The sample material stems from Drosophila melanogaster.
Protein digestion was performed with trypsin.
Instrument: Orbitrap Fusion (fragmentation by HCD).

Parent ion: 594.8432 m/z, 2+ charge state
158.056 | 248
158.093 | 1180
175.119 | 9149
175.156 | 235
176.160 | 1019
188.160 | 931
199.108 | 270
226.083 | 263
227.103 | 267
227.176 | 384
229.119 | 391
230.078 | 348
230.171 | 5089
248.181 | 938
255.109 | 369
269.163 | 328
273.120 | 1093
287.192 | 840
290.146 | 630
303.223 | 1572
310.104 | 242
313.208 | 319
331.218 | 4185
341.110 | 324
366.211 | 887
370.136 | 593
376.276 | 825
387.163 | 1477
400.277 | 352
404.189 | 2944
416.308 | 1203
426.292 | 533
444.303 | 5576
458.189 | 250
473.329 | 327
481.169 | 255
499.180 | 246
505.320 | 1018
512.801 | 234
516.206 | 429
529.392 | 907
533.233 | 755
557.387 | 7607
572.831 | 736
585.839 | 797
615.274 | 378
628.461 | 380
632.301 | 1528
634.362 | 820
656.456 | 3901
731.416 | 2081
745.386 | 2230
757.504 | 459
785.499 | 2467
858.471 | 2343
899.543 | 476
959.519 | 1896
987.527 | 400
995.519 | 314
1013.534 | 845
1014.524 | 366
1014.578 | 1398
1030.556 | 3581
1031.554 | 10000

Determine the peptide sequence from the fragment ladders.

Neutral mass 1187.672 Da (precursor m/z 594.8432, 2+).

With water plus a proton (19.018) as the starting point, the y ladder from the C-terminus reads:
y1 175.119: +156.101 = R
y2 290.146: +115.027 = D
y3 404.189: +114.043 = N
y4 533.233: +129.044 = E
y5 632.301: +99.068 = V
y6 745.386: +113.085 = L/I
y7 858.471: +113.085 = L/I
The gap from the last y ion to the whole peptide (MH+) is 330.21, which corresponds to T with the terminal +229.16

b ladder, starting at 1.007 for a proton, read from the N-terminus:
b1 331.218: +330.211 = T with the terminal +229.16
b2 444.303: +113.085 = L/I
b3 557.387: +113.084 = L/I
b4 656.456: +99.069 = V
b5 785.499: +129.043 = E
b6 899.543: +114.044 = N
b7 1014.578: +115.035 = D
The gap from the last b ion to the whole peptide (MH+, less water) is 156.09, which corresponds to R

Peptide match (tmt)-TIIVENDR; calc. mass 1187.671 Da. Caveat: nothing in these steps tells L from I.

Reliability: very high
Annotation: 175.119 y1, 290.146 y2, 404.189 y3, 533.233 y4, 632.301 y5, 745.386 y6, 858.471 y7, 331.218 b1, 444.303 b2, 557.387 b3, 656.456 b4, 785.499 b5, 899.543 b6, 1014.578 b7, 158.093 y1-NH3, 273.120 y2-NH3, 387.163 y3-NH3, 516.206 y4-NH3, 615.274 y5-NH3, 426.292 b2-H2O, 303.223 a1, 416.308 a2, 529.392 a3, 628.461 a4, 757.504 a5, 585.839 parent-H2O²⁺, 227.176 int(II), 229.119 int(VE), 230.078 int(ND), 458.189 int(VEND), 230.171 cleaved tag